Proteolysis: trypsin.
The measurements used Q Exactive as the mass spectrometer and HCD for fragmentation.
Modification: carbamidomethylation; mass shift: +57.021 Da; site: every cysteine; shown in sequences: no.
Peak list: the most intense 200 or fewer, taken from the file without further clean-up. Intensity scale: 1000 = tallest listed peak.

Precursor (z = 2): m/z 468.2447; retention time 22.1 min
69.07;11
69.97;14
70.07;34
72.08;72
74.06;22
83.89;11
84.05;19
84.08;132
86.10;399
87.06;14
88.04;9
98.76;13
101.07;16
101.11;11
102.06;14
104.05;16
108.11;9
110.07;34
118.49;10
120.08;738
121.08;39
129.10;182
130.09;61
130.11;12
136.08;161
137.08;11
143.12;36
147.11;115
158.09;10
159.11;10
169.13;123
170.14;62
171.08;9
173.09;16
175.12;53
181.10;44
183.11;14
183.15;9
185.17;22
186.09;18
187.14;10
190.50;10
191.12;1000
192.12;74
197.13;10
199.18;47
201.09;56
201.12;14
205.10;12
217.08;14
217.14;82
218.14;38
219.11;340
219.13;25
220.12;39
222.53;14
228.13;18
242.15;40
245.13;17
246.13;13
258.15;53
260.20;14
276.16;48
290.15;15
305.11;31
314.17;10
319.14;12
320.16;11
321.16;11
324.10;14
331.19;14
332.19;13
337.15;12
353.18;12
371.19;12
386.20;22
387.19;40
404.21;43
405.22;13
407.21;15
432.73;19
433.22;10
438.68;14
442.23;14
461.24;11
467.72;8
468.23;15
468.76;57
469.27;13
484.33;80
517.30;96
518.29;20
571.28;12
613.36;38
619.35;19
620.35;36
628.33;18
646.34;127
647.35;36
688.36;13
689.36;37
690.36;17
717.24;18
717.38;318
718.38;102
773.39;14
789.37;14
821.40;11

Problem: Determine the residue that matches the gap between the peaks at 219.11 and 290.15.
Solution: The step is 71.04; alanine (A) has residue mass 71.04 and matches it.

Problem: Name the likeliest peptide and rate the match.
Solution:
#1 AFAELQEK | 99%

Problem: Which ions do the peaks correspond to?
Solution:
84.05: imm. E-H2O
84.08: imm. K-NH3
86.10: imm. L/I
101.07: imm. Q
101.11: imm. K
102.06: imm. E
120.08: imm. F
121.08: imm. F iso1
129.10: y(1)-H2O
130.09: y(1)-NH3
130.11: y(1)-H2O iso1
147.11: y(1)
173.09: int AE-CO
191.12: a(2)
192.12: a(2) iso1
201.09: int AE
219.11: b(2)
220.12: b(2) iso1
242.15: int LQ
258.15: y(2)-H2O
276.16: y(2)
290.15: b(3)
314.17: int AEL
353.18: int ELQ-H2O
371.19: int ELQ
386.20: y(3)-H2O
387.19: y(3)-NH3
404.21: y(3)
405.22: y(3) iso1
432.73: y(7)^2
442.23: int AELQ
461.24: int FAEL
517.30: y(4)
628.33: y(5)-H2O
646.34: y(5)
647.35: y(5) iso1
717.38: y(6)
718.38: y(6) iso1